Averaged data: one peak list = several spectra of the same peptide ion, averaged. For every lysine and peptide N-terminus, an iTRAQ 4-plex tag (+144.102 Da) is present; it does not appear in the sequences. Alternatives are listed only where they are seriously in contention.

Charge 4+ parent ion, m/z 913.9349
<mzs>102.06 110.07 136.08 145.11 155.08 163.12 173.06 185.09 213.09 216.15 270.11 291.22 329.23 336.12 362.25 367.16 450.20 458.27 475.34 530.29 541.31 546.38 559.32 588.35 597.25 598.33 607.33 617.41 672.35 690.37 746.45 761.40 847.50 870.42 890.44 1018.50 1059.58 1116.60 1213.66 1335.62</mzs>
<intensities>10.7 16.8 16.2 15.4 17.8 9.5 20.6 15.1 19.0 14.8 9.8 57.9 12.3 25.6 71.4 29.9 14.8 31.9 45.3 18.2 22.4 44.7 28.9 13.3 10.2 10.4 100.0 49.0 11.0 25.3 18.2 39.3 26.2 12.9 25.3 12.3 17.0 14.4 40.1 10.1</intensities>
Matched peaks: 607.33 y11(2+) | 362.25 y2 | 291.22 y1 | 617.41 y5 | 475.34 y3 | 546.38 y4 | 1213.66 y11 | 761.40 b6 | 458.27 b3 | 367.16 internal-PGPD | 559.32 b4 | 847.50 y7 | 890.44 b7 | 690.37 b5 | 541.31 b4-H2O | 213.09 internal-PD | 530.29 y9(2+) | 746.45 y6 | 155.08 internal-PG | 1059.58 y9 | 110.07 imm. H | 145.11 intact tag | 185.09 internal-PS | 216.15 b1 | 1116.60 y10 | 870.42 b15-H3PO4(2+) | 329.23 b2 | 1018.50 b8 | 672.35 b5-H2O | 102.06 imm. E | 597.25 internal-PGPDTE | 1335.62 b11 | 270.11 internal-GPD
Likeliest peptide: ALETMAEQTTDVVHS(+79.97)PSTDTTPGPDTEAALAK, probability 80%; alternatively ALETMAEQTTDVVHSPS(+79.97)TDTTPGPDTEAALAK, probability 5%
These differ only in where the modification sits.
Source protein: Microtubule-associated protein 4 (Map4, P27546)
Position in protein: 240-271
Protein's organism: Mus musculus

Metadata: Sample source (organism): Mus musculus. Note that fragmentation was by HCD.